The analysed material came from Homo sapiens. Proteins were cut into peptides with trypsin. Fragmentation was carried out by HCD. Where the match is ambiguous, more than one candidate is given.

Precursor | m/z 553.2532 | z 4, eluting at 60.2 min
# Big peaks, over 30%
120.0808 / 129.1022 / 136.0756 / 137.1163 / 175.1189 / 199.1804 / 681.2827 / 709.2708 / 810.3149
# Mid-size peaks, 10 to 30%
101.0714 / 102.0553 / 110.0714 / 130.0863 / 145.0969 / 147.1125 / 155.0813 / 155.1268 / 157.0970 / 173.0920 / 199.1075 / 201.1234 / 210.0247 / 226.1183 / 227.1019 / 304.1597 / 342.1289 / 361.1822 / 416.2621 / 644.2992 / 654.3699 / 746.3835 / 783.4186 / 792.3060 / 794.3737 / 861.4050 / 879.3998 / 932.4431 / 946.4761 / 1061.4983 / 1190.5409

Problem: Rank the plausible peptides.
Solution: YRC(cam)NDTIPEDYETHQLR (0.99)

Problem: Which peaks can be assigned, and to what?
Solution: imm. Q 101.0714, imm. E 102.0553, imm. H 110.0714, imm. Y 136.0756, y(1) 175.1189, PED internal 342.1289, y(3) 416.2621, y(10)^2 644.2992, y(5) 654.3699, b(5) 709.2708, y(6) 783.4186, b(6)-H2O 792.3060, b(6) 810.3149, y(7) 946.4761, y(8) 1061.4983, y(9) 1190.5409

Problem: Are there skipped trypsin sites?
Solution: 1, after R2.